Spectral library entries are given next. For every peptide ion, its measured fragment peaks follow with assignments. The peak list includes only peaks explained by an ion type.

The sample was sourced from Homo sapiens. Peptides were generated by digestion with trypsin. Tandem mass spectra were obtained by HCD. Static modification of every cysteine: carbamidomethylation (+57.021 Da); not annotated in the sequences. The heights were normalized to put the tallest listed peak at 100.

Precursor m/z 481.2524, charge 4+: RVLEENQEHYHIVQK
147.113 (13) [y1]
228.134 (9) [internal VQ]
228.181 (30) [a2]
239.150 (9) [b2-NH3]
256.176 (61) [b2]
258.144 (33) [y2-NH3]
275.170 (17) [y2]
301.128 (10) [internal HY]
341.265 (28) [a3]
369.260 (100) [b3]
374.238 (38) [y3]
394.225 (10) [y6^2]
462.756 (26) [y7^2]
470.308 (19) [a4]
476.996 (23) [precursor-NH3^4]
477.247 (19) [precursor-NH3^4 13C]
487.324 (16) [y4]
498.303 (100) [b4]
518.271 (15) [y8-H2O^2]
527.278 (22) [y8^2]
568.278 (8) [b9^2]
582.795 (18) [y9-NH3^2]
609.327 (12) [b5-H2O]
624.377 (16) [y5]
627.346 (38) [b5]
648.329 (16) [y10^2]
704.342 (20) [y11-NH3^2]
709.833 (10) [b11-NH3^2]
712.847 (9) [y11^2]
718.334 (12) [b11^2]
741.384 (18) [b6]
768.859 (9) [y12-NH3^2]
787.452 (20) [y6]
Conf.: firm